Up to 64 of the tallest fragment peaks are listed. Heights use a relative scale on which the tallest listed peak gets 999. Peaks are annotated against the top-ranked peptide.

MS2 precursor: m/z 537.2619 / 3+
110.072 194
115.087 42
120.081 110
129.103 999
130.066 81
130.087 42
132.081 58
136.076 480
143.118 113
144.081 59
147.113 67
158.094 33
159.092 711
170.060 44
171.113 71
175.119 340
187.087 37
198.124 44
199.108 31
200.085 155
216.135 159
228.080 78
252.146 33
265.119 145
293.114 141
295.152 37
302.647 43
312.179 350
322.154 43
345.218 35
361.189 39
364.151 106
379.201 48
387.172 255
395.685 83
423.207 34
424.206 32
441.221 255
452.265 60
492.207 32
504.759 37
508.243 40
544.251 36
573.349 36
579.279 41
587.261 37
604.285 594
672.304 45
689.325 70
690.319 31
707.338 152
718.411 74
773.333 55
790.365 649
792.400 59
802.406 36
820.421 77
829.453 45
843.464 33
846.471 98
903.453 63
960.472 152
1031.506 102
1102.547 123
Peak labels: 175.119 y1 | 312.179 y2 | 441.221 y3 | 604.285 y4 | 302.647 y4^2 | 790.365 y5 | 395.685 y5^2 | 903.453 y6 | 960.472 y7 | 1031.506 y8 | 1102.547 y9 | 216.135 b2 | 379.201 b3 | 508.243 b4 | 579.279 b5 | 707.338 b7 | 820.421 b8 | 158.094 y1-NH3 | 295.152 y2-NH3 | 423.207 y3-H2O | 587.261 y4-NH3 | 773.333 y5-NH3 | 387.172 y5-NH3^2 | 198.124 b2-H2O | 199.108 b2-NH3 | 361.189 b3-H2O | 689.325 b7-H2O | 802.406 b8-H2O | 143.118 internal GI-CO | 171.113 internal GI | 265.119 internal YE-CO | 293.114 internal YE | 364.151 internal YEA | 110.072 immonium H | 136.076 immonium Y | 159.092 immonium W
Best match: SKYEAAGIWYEHR
Match confidence: confident, 98%
Elemental formula: C74H104N20O21; Monoisotopic mass: 1608.7685 Da; Matched intensity: 70%; Neutral mass: 1608.764 Da

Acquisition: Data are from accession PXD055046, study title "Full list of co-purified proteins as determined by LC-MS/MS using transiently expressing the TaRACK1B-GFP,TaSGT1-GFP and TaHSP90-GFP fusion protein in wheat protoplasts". The specimen is from Triticum aestivum. Sample conditions: material: protoplasts; genotype: transient expression of TaSGT1-GFP; treatment: bait TaSGT1-GFP; time: 16 h after transfection; extract: immunoprecipitation eluate. Protein cleavage by trypsin. Frag. method: HCD.